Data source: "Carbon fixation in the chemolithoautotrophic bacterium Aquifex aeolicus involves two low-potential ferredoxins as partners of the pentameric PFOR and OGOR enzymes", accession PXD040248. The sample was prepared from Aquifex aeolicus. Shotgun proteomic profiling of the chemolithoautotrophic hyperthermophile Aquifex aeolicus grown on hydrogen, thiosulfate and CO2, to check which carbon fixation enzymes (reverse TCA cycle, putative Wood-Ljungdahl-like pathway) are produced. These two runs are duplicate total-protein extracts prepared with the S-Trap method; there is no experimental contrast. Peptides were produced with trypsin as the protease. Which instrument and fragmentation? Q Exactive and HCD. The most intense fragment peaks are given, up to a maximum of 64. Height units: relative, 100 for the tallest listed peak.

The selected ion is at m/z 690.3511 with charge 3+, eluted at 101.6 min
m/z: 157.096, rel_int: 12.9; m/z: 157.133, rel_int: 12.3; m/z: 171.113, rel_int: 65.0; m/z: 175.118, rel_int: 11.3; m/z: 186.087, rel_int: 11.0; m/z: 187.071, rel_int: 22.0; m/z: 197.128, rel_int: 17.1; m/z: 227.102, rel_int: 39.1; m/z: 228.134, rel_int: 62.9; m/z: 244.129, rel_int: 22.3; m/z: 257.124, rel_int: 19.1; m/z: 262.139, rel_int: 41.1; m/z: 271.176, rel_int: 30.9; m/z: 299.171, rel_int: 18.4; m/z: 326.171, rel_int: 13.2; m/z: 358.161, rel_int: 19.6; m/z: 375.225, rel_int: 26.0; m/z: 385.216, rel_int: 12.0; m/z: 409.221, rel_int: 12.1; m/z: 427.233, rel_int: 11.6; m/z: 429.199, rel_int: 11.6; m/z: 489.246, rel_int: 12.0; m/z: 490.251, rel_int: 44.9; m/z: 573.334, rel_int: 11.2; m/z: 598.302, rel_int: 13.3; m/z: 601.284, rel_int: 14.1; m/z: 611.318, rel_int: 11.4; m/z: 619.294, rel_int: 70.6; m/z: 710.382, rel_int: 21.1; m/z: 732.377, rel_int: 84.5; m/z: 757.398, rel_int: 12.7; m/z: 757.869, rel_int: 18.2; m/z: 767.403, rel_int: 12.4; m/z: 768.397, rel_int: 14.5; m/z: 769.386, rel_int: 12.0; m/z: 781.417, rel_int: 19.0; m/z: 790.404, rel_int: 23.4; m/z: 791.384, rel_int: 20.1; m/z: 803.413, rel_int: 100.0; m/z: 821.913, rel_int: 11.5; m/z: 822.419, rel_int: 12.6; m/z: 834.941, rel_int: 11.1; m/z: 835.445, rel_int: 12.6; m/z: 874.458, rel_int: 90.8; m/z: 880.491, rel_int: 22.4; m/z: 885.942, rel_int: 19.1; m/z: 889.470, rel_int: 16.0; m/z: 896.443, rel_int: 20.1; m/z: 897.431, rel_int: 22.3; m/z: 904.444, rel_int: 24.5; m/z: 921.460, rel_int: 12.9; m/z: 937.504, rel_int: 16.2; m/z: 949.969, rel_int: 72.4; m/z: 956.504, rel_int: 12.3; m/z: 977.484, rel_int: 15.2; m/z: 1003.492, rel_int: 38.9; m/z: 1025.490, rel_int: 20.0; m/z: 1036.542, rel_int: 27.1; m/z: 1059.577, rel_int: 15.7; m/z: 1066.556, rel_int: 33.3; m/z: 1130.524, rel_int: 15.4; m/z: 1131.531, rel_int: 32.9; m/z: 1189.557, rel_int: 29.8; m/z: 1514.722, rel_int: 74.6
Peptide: GLGAGAKPEVGEEAALEDIDK (99%)
Modifications: none; Formula: C88H145N23O34; Monoisotopic mass: 2068.0324 Da; Precursor error: -0.5 ppm; Explained intensity: 75%; Cleavages seen: 16 of 20; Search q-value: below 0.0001; Protein's organism: Aquifex aeolicus
Annotation: int. VG 157.096; b2 171.113; int. GAG 186.087; int. GE 187.071; int. PE 227.102; b3 228.134; y2-H2O 244.129; int. GAGA 257.124; y2 262.139; a4 271.176; b4 299.171; int. PEV 326.171; int. LED 358.161; y3 375.225; b6-H2O 409.221; b6 427.233; int. ALED 429.199; y4 490.251; b13++ 598.302; y5-H2O 601.284; y5 619.294; y6 732.377; y14++ 757.869; b9 781.417; b17++ 790.404; y7 803.413; y15++ 821.913; y15++ iso1 822.419; y8 874.458; b10 880.491; y17++ 885.942; y18++ 921.460; b11 937.504; y19++ 949.969; y9 1003.492; b12 1066.556; y11 1189.557; y14 1514.722